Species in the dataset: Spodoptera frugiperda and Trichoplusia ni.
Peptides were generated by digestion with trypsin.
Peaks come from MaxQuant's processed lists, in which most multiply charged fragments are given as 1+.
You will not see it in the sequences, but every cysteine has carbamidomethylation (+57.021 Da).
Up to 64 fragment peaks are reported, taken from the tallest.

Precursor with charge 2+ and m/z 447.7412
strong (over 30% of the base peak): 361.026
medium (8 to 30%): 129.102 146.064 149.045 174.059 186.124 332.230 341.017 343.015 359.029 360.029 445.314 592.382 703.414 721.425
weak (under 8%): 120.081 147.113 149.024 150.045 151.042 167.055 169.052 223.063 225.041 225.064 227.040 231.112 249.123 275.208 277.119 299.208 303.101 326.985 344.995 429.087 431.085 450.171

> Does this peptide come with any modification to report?
Yes. Modification entry: acetylation on the N-terminus.

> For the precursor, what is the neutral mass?
That works out to 893.468 Da: (m/z − 1.00728) × 2.

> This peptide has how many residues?
Residues: 7.

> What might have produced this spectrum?
[+42.0106]-MEFLGKK (prob. 99%)

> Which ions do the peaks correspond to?
120.08 (Imm-F), 129.10 (y1-H2O+), 146.06 (a1+), 147.11 (y1+), 174.06 (b1+), 275.21 (y2+), 299.21 (LGK internal), 303.10 (b2+), 332.23 (y3+), 445.31 (y4+), 450.17 (b3+), 592.38 (y5+), 703.41 (y6-H2O+), 721.43 (y6+)

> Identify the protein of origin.
Fatty acid-binding protein, muscle (LOC113493519, A0A7E5VGA5, Trichoplusia ni), residues 1 to 7.

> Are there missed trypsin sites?
Missed after K6; count 1.

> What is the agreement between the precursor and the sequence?
A theoretical m/z of 447.7413 puts the error at -0.3 ppm.